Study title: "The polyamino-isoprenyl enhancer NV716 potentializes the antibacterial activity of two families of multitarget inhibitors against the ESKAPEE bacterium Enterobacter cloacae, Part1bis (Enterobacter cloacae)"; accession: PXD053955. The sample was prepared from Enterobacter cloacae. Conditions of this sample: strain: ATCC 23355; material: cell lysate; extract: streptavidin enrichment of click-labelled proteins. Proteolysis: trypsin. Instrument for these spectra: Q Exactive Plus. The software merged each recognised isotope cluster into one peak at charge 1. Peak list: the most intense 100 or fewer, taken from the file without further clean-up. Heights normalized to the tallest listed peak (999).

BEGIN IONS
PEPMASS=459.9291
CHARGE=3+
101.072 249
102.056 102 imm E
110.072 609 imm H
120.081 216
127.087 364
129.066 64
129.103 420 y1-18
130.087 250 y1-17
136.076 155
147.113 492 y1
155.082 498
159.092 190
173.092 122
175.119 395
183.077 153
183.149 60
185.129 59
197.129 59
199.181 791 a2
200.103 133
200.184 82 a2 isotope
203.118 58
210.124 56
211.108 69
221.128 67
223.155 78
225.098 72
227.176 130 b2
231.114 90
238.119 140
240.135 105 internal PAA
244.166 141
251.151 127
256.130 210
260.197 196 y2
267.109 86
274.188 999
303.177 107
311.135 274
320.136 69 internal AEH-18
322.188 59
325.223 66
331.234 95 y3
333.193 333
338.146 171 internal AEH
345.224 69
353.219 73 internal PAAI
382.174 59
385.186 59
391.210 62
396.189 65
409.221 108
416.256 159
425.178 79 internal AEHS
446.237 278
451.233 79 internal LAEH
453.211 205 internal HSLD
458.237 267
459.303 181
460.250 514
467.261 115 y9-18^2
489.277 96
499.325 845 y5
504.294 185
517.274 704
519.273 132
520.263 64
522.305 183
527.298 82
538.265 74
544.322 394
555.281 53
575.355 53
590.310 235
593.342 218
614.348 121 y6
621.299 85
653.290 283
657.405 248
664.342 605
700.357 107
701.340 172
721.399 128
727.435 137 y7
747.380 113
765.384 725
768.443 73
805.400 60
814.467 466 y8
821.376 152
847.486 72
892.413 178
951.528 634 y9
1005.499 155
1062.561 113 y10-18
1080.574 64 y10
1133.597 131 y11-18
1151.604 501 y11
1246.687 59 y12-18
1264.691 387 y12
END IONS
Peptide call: LLAEHSLDPAAIK
Chance of being right: 0.99
Not ruled out: none
Mods: none
Theoretical neutral mass: 1376.7664 Da
Precursor mass error: -0.6 ppm
Bond coverage: 11 of 12
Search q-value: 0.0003
Residues the ladder does not order: P9-A10